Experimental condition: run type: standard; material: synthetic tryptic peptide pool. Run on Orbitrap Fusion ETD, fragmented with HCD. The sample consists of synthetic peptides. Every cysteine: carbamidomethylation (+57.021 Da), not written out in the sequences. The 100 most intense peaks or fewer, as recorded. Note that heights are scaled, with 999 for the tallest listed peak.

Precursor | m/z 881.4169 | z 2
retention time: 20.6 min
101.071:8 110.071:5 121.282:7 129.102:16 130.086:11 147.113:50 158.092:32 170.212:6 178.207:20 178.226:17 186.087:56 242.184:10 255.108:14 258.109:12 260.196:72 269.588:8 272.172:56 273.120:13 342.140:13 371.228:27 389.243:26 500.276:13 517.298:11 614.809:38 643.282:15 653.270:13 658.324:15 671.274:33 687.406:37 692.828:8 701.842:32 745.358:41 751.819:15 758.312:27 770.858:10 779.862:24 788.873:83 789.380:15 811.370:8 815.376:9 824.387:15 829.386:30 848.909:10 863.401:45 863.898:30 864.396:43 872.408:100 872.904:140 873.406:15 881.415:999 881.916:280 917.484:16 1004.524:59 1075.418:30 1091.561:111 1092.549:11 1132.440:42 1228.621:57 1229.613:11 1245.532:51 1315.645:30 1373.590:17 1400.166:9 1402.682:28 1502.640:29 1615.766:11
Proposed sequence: NASSSSHSSTEGLQELK
Certainty: 99%
Next best: none in contention
Mods: none
Elemental formula: C70H116N22O31
Calculated mass: 1760.8177 Da
Share of listed intensity explained: 90%
Bond coverage: 15 of 16
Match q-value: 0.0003
Precursor neutral mass: 1760.819 Da
Residues the ladder does not order: T10-E11
Labelled peaks: 101.071: immonium Q | 110.071: immonium H | 129.102: y1-H2O | 130.086: y1-NH3 | 147.113: y1 | 158.092: a2 | 186.087: b2 | 242.184: y2-H2O | 255.108: b3-H2O | 258.109: int QE | 260.196: y2 | 273.120: b3 | 342.140: b4-H2O | 371.228: y3-H2O | 389.243: y3 | 500.276: y4-NH3 | 517.298: y4 | 614.809: y11++ | 643.282: a7 | 653.270: b7-H2O | 658.324: y12++ | 671.274: b7 | 687.406: y6 | 692.828: y13-H2O++ | 701.842: y13++ | 745.358: y14++ | 751.819: b15++ | 758.312: b8 | 779.862: y15-H2O++ | 788.873: y15++ | 789.380: y15++ isotope | 815.376: y16-H2O++ | 824.387: y16++ | 872.408: parent-H2O++ | 872.904: parent-NH3++ | 873.406: parent-NH3++ isotope | 881.415: parent++ | 881.916: parent++ isotope | 917.484: y8 | 1004.524: y9 | 1075.418: b11 | 1091.561: y10 | 1092.549: y10 isotope | 1132.440: b12 | 1228.621: y11 | 1229.613: y11 isotope | 1245.532: b13 | 1315.645: y12 | 1373.590: b14 | 1402.682: y13 | 1502.640: b15